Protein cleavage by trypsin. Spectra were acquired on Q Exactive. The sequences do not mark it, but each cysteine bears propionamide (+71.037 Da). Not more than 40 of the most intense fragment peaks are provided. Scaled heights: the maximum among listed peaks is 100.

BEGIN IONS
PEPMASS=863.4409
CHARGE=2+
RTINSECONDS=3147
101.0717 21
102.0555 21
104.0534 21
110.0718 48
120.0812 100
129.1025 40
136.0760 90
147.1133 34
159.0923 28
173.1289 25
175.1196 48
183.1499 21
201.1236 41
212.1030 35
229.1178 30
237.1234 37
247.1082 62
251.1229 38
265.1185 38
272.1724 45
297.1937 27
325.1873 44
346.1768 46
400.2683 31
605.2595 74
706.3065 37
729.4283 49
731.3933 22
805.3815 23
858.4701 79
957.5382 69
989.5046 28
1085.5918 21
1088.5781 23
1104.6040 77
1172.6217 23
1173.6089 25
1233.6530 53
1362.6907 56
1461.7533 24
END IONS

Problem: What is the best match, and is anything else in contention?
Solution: YTVEEFVESLEKPR (99%)

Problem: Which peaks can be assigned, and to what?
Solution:
- 175.1196: y1+
- 272.1724: y2+
- 400.2683: y3+
- 729.4283: y6+
- 858.4701: y7+
- 957.5382: y8+
- 1104.6040: y9+
- 1233.6530: y10+
- 1362.6907: y11+
- 1461.7533: y12+
- 265.1185: b2+
- 247.1082: b2-H2O+
- 346.1768: b3-H2O+
- 237.1234: a2+
- 173.1289: internal-TV-CO
- 201.1236: internal-TV
- 229.1178: internal-VE
- 102.0555: imm. E
- 120.0812: imm. F
- 136.0760: imm. Y

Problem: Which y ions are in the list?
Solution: y1, y2, y3, y6, y7, y8, y9, y10, y11 and y12.

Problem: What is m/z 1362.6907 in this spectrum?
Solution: m/z 1362.6907 is due to y11+, that is, the last 11 residues (EEFVESLEKPR), charge 1+.

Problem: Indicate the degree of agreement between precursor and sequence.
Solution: Theoretical m/z 863.4383; mass error +3.0 ppm.

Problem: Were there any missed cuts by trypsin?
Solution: It has none.